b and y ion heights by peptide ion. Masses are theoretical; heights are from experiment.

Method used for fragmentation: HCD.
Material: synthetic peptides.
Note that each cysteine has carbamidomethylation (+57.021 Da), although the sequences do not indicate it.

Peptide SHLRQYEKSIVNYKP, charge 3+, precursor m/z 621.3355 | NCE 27
116.07 54 y1
225.10 12 b2
244.17 8 y2
457.73 7 b7++
521.78 22 b8++
565.29 13 b9++
620.34 8 y5
620.83 100 y10++
671.37 10 b11++
728.39 29 b12++
809.92 79 b13++
819.45 10 y13++
820.46 9 y7
873.97 65 b14++
914.45 12 b7

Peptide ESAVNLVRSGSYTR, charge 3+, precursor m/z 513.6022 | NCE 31
175.12 3 y1
217.08 2 b2
276.17 1 y2
288.12 1 b3
413.71 9 y7++
439.23 1 y3
463.25 20 y8++
519.79 28 y9++
526.26 1 y4
576.81 100 y10++
583.28 2 y5
626.34 28 y11++
632.32 4 b12++
661.86 27 y12++
670.32 4 y6
705.38 12 y13++

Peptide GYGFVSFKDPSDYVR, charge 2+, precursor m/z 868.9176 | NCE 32
175.12 7 y1
221.09 9 b2
274.19 1 y2
278.11 21 b3
425.18 10 b4
437.25 18 y3
490.25 3 y8++
524.25 3 b5
552.28 1 y4
563.78 2 y9++
593.28 1 b11++
607.30 6 y10++
611.28 2 b6
639.31 1 y5
656.83 7 y11++
730.36 5 y12++
736.36 100 y6
758.35 1 b7
758.88 8 y13++
840.41 1 y14++
851.39 19 y7
886.45 1 b8
979.48 15 y8
1001.47 10 b9
1126.55 13 y9
1213.58 34 y10
1300.58 2 b12
1312.65 11 y11
1459.72 1 y12
1516.74 2 y13
1562.72 1 b14